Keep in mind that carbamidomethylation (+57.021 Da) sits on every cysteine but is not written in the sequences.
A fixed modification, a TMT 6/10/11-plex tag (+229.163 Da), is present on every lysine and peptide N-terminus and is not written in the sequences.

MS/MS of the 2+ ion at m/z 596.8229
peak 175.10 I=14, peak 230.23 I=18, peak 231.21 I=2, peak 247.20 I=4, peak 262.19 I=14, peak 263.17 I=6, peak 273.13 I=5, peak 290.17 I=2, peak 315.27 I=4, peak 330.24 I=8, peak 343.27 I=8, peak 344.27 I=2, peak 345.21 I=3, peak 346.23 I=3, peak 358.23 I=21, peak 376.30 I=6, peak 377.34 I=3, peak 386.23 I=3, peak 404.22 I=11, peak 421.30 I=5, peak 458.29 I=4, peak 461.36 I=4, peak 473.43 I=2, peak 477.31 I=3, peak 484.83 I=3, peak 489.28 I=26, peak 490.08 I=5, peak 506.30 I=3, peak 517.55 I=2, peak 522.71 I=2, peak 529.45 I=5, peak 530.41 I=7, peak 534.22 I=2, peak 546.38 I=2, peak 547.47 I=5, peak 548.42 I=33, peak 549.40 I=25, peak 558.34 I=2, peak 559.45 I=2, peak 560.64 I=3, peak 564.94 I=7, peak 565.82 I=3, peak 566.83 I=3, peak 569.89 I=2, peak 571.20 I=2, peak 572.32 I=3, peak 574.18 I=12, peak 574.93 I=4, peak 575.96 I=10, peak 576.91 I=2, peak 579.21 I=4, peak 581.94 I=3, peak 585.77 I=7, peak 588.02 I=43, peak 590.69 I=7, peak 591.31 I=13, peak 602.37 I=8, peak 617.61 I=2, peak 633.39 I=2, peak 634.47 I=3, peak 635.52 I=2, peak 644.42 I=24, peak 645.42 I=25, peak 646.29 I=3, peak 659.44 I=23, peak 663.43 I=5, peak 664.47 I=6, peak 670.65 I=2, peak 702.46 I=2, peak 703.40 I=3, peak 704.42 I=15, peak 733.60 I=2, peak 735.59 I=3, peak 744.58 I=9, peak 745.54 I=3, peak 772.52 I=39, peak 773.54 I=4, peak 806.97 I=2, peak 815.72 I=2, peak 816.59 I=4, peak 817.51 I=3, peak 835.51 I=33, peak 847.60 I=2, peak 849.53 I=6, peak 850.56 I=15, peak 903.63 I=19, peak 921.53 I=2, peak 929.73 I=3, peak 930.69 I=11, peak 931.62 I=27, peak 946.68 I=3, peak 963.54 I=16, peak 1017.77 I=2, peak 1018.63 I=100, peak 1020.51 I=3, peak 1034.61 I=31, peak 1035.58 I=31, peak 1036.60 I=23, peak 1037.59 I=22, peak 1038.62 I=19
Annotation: y1+ +R 175.10; y2+ +D 290.17; y3+ +M 421.30; y4+ +I 534.22; y5+ +G 591.31; y6+ +L 704.42; y7+ +M 835.51; b1+ +Q 358.23; b2+ +M 489.28; b3+ +L 602.37; b4+ +G 659.44; b5+ +I 772.52; b6+ +M 903.63; b7+ +D 1018.63; y2-NH3+ 273.13; y3-NH3+ 404.22; a1+ 330.24; a2+ 461.36; precursor-H2O++ 588.02; b2+ M+1 490.08; b5+ M+1 773.54
ID: QMLGIMDR
Probability correct: 99%
Not ruled out: none found
Calculated monoisotopic mass: 1191.6307 Da | Error: +0.5 ppm | Bond coverage: 7 of 7 | Neutral mass: 1191.631 Da

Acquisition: The sample was prepared from Homo sapiens. Recorded for this sample: run type: fraction series; strain: Jurkat; material: cells; health: T-cell acute lymphoblastic leukemia cell line; time: 4 hours; tmt channels: vehicle (DMSO) x3, ALV1 1 µM, ALV2 1 µM; fraction: 21. Cleaved with trypsin. Note that the data were acquired on Orbitrap Fusion Lumos with CID fragmentation. Low-resolution MS/MS; allow 0.5 m/z on fragment masses.